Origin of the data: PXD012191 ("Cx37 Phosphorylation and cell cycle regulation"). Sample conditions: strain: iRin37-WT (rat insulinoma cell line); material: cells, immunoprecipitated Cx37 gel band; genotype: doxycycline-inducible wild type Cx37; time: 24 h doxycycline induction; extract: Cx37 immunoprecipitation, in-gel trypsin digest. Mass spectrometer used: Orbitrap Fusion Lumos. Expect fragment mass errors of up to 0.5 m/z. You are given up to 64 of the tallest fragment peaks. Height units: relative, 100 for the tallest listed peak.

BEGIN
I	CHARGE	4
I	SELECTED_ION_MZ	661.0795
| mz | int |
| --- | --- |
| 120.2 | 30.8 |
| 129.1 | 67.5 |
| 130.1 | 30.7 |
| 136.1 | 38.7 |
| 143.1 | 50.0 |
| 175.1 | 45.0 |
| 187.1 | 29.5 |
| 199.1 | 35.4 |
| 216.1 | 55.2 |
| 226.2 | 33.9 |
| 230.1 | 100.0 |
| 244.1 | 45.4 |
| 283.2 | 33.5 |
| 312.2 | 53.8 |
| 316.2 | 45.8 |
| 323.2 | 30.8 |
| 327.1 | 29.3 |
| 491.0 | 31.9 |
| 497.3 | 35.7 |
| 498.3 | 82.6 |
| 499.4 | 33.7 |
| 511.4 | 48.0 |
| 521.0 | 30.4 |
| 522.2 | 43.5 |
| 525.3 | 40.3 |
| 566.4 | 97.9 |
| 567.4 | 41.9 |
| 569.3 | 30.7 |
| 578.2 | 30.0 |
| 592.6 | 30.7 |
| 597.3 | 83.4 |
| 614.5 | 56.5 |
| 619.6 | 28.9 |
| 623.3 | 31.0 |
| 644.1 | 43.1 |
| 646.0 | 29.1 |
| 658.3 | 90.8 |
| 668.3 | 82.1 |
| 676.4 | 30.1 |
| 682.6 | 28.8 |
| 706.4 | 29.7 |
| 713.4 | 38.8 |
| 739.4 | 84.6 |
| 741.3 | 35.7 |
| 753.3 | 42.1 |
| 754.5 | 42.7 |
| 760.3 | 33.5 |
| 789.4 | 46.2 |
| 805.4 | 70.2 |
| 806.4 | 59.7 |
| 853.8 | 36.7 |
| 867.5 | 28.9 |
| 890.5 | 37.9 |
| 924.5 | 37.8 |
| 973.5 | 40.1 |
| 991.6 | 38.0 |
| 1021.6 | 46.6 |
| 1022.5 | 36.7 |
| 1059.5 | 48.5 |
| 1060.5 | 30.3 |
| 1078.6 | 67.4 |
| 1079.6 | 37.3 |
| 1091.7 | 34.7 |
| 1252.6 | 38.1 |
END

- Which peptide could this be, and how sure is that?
  M[+15.9949]KDVPAFLQQSQSSGPGQAAVWHR
Match confidence: 0.99

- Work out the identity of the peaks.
  y1 = 175.1; y2 = 312.2; y3 = 498.3; y4 = 597.3; y5 = 668.3; y6 = 739.4; y7 = 867.5; y8 = 924.5; y9 = 1021.6; y10 = 1078.6; y12 = 1252.6; b6 = 658.3; b7 = 805.4; b3-18(2+) = 187.1; imm F = 120.2; y3 13C = 499.4; y9 13C = 1022.5; y10 13C = 1079.6

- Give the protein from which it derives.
  26S proteasome non-ATPase regulatory subunit 13 (Psmd13, Q9WVJ2), residues 1 to 24.

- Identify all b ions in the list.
  b6 and b7.